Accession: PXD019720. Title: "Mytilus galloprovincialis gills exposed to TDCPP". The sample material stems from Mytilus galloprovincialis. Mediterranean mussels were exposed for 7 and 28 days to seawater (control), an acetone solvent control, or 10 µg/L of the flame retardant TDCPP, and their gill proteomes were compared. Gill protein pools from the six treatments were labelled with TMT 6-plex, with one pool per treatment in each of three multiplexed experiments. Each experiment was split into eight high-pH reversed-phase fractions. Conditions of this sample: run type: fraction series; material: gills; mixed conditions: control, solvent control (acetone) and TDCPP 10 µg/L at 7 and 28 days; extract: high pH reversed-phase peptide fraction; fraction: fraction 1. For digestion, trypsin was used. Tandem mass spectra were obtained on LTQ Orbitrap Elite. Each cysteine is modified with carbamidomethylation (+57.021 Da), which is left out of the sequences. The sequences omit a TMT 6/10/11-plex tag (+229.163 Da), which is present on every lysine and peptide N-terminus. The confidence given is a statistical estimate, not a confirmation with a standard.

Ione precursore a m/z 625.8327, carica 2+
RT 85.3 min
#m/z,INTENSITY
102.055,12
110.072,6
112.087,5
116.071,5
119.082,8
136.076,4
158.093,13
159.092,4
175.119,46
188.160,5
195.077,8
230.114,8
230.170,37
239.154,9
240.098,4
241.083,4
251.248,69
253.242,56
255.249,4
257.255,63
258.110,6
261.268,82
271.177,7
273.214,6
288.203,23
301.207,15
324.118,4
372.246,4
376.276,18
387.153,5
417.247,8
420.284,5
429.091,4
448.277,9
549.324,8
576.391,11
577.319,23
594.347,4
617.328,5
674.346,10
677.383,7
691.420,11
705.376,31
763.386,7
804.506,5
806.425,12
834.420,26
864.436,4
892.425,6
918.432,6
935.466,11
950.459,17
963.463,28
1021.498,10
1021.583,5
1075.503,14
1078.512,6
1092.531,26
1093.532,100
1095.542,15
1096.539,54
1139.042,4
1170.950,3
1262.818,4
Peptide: AFEQEELR
Probability: 0.99
Close rivals: none close
Modifications: only the fixed ones | Molecular formula: C52[13C]4H88N13[15N]O18 | Monoisotopic mass: 1249.6506 Da | Precursor error: +0.2 ppm | Cleavages seen: 7 of 7 | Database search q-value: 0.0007
Interpreted peaks: E immonium = 102.055, R-NH3 immonium = 112.087, y1-NH3 = 158.093, y1 = 175.119, intact tag = 230.170, y2-NH3 = 271.177, a1 = 273.214, y2 = 288.203, b1 = 301.207, internal-EQE = 387.153, y3 = 417.247, a2 = 420.284, b2 = 448.277, a3 = 549.324, b3 = 577.319, y5 = 674.346, a4 = 677.383, b4 = 705.376, a5 = 806.425, b5 = 834.420, a6 = 935.466, y7 = 950.459, b6 = 963.463